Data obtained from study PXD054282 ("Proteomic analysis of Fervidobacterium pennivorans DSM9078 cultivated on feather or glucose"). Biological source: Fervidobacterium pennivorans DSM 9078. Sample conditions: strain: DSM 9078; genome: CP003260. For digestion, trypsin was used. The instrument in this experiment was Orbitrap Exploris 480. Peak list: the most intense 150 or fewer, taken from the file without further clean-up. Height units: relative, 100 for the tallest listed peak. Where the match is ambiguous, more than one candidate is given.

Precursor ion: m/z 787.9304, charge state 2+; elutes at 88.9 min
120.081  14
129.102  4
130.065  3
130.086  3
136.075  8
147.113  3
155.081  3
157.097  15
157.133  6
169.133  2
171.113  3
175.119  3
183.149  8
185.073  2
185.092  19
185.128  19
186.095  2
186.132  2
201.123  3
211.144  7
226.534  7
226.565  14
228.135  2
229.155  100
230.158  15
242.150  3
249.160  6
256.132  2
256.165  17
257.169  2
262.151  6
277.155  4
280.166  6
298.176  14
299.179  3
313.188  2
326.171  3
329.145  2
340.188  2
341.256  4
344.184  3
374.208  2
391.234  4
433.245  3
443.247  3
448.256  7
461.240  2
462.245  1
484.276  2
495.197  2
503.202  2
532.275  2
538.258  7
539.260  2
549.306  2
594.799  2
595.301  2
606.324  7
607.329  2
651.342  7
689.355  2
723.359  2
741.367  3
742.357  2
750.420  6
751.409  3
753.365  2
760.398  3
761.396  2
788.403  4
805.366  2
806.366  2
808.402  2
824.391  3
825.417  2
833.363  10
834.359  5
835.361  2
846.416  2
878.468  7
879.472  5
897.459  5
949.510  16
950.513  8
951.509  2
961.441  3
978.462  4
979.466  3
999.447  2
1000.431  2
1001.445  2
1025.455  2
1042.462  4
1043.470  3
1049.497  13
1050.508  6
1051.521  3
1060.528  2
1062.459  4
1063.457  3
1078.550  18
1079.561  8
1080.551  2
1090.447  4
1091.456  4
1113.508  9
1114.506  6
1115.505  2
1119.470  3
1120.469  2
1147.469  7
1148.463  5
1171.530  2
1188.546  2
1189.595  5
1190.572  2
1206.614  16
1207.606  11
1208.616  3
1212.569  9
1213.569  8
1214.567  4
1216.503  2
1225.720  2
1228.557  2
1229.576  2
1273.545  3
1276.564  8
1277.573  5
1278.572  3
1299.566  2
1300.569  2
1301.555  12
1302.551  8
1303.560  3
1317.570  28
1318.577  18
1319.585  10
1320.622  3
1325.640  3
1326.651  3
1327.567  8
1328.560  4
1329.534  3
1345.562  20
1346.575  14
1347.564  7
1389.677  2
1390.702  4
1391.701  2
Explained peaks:
185.13  b2
1078.55  y9
256.17  b3
1206.61  y10
949.51  y8
120.08  imm(F)
1079.56  y9 isotope
950.51  y8 isotope
878.47  y7
538.26  y4
651.34  y5
262.15  y2
750.42  y6
157.13  a2
1189.60  y10-NH3
879.47  y7 isotope
175.12  y1
539.26  y4 isotope
595.30  y10-NH3++
951.51  y8 2nd isotope
313.19  ALQ internal
186.13  b2 isotope
329.15  QEA internal
594.80  y10-H2O++
257.17  b3 isotope
1060.53  y9-H2O
Possible sequences:
- LAALQEAQVIFESR (near certain, 99%)
PTMs: none | Chemical formula: C70H115N19O22 | Monoisotopic mass: 1573.8464 Da | Error: -0.1 ppm | Share of listed intensity explained: 21% | Bonds covered: 11 of 13 | Observed mass: 1573.846 Da | Cleavage: one end was not made by the enzyme | Stretches of unproven order: L1-A2, F11-E12